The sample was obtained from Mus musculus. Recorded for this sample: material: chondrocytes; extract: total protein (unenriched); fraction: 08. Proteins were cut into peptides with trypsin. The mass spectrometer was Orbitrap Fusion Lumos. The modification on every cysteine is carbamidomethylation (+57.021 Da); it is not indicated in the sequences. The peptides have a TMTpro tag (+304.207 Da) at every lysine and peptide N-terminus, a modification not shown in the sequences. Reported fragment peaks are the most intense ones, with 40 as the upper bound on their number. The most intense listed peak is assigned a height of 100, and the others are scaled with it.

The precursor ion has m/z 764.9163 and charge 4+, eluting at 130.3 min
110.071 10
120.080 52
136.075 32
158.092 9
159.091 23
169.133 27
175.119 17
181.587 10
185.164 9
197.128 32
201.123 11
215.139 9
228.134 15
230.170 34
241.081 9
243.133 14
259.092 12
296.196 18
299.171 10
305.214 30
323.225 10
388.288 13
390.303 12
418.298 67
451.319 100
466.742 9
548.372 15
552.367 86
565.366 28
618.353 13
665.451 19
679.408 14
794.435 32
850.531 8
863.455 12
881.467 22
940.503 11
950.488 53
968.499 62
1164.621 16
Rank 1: LFNDSSPVVLEESWDALNAITK (near certain, 99%)
Modifications: only the fixed ones
Monoisotopic mass: 3055.6363 Da
Error: -0.1 ppm
Share of listed intensity explained: 81%
Bond coverage: 11 of 21
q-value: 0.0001
Peak labels:
immonium F 120.08
immonium W 159.09
internal PV-CO 169.13
internal PV 197.13
internal IT 215.14
internal LN 228.13
internal EE-H2O 241.08
internal LE 243.13
internal EE 259.09
internal PVV 296.20
internal ALN 299.17
cleaved tag 305.21
a1+ 390.30
b1+ 418.30
y1+ 451.32
y2+ 552.37
b2+ 565.37
y3+ 665.45
b3+ 679.41
b4+ 794.44
y5+ 850.53
b5-H2O+ 863.46
b5+ 881.47
a6+ 940.50
b6-H2O+ 950.49
b6+ 968.50
b8+ 1164.62